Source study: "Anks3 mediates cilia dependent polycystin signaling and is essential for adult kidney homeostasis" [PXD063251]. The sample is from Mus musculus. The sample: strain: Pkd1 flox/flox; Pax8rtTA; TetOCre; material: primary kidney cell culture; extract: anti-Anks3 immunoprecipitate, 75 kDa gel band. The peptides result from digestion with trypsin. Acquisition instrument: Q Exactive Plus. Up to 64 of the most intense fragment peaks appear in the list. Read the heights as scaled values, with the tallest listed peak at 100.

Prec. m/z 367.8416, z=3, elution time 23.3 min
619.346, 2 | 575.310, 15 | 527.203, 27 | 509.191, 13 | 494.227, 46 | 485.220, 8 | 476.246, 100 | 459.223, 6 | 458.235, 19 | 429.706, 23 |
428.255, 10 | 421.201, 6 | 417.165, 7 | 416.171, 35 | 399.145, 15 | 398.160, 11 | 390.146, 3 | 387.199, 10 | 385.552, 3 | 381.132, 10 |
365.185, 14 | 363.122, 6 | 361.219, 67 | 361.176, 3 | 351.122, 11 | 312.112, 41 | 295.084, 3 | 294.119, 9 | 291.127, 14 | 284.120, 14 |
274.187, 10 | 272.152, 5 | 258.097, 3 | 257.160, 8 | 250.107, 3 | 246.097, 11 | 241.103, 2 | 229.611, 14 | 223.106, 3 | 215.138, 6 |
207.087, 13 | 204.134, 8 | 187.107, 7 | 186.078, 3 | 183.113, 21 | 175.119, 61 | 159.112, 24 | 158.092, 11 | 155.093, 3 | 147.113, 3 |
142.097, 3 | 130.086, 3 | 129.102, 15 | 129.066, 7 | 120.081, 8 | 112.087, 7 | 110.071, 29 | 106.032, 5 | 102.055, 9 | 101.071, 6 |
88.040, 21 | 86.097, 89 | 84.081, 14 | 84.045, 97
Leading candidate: HC[+71.0371]SQVDSVR (likely)
Measured neutral mass: 1100.503 Da
Identified fragments: 175.119 y1, 274.187 y2, 361.219 y3, 476.246 y4, 575.310 y5, 312.112 b2, 399.145 b3, 527.203 b4, 158.092 y1-NH3, 257.160 y2-NH3, 458.235 y4-H2O, 459.223 y4-NH3, 381.132 b3-H2O, 509.191 b4-H2O, 284.120 a2, 159.112 int SV-CO, 187.107 int SV, 390.146 int C[+71.0371]SQ, 84.045 Q-NH3 immonium, 88.040 D immonium, 101.071 Q immonium, 110.071 H immonium, 112.087 R-NH3 immonium